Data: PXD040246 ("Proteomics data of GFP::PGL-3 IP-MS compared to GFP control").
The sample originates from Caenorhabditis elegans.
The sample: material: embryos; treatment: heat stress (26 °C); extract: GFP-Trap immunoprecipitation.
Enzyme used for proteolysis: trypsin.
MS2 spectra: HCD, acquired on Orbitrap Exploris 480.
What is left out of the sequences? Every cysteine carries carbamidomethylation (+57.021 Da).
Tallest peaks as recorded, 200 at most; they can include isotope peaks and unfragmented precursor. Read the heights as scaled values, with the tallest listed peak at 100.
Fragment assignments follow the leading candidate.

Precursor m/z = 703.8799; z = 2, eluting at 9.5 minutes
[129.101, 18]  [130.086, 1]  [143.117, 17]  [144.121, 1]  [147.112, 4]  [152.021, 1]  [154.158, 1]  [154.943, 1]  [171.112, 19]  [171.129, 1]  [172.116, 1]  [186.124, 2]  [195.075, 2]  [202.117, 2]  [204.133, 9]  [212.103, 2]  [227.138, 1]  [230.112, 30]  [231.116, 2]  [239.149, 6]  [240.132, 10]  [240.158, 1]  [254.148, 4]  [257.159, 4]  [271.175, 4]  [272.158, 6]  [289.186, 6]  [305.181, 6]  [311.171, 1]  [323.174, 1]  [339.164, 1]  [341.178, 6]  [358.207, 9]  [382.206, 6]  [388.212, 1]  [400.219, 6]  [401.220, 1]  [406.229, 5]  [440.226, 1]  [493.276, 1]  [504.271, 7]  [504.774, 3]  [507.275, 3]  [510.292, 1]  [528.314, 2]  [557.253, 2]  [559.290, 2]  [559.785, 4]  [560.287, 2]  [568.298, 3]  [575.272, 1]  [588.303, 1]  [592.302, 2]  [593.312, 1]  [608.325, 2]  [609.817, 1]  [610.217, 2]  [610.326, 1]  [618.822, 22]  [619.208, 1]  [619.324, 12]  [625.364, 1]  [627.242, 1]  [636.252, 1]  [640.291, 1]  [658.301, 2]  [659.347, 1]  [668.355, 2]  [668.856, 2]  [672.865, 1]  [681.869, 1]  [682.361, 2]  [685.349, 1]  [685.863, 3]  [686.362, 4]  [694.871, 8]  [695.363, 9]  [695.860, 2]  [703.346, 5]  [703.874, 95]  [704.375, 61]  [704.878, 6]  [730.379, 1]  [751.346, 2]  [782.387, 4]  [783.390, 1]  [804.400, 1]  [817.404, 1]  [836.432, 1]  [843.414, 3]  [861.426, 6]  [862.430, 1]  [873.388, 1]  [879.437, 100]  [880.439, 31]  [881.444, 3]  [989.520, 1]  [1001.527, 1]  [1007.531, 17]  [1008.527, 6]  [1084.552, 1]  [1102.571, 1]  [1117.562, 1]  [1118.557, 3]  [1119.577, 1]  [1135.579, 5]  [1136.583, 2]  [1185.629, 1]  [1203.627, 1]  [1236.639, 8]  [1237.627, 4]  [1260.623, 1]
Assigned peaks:
147.112: y1 +K
204.133: y2 +G
305.181: y3 +T
406.229: y4 +T
507.275: y5 +T
608.325: y6 +T
695.363: y7 +S
782.387: y8 +S
879.437: y9 +P
440.226: y9²⁺
1007.531: y10 +K
504.271: y10²⁺
1135.579: y11 +Q
568.298: y11²⁺
1236.639: y12 +T
618.822: y12²⁺
668.355: y13²⁺ +V
171.112: b2 +AV
272.158: b3 +T
400.219: b4 +Q
528.314: b5 +K
625.364: b6 +P
1001.527: b10
1102.571: b11 +T
1203.627: b12 +T
1260.623: b13 +G
129.101: y1-H2O
130.086: y1-NH3
186.124: y2-H2O
388.212: y4-H2O
861.426: y9-H2O
989.520: y10-H2O
1118.557: y11-NH3
559.290: y11-H2O²⁺
559.785: y11-NH3²⁺
609.817: y12-H2O²⁺
659.347: y13-H2O²⁺
254.148: b3-H2O
382.206: b4-H2O
1084.552: b11-H2O
143.117: a2
694.871: precursor-H2O²⁺
703.874: precursor²⁺
202.117: internal-TQ-CO
212.103: internal-TQ-H2O
230.112: internal-TQ
257.159: internal-QK
358.207: internal-TQK
144.121: a2 iso1
172.116: b2 iso1
231.116: internal-TQ iso1
401.220: b4 iso1
504.774: y10²⁺ iso1
560.287: y11-NH3²⁺ iso1
619.324: y12²⁺ iso1
668.856: y13²⁺ iso1
704.375: precursor²⁺ iso1
704.878: precursor²⁺ iso2
783.390: y8 iso1
862.430: y9-H2O iso1
880.439: y9 iso1
881.444: y9 iso2
1008.527: y10 iso1
1136.583: y11 iso1
Candidates, best first:
  AVTQKPSSTTTTGK (99%)
Explained intensity: 86% | Protein's organism: Caenorhabditis elegans | Observed mass: 1405.745 Da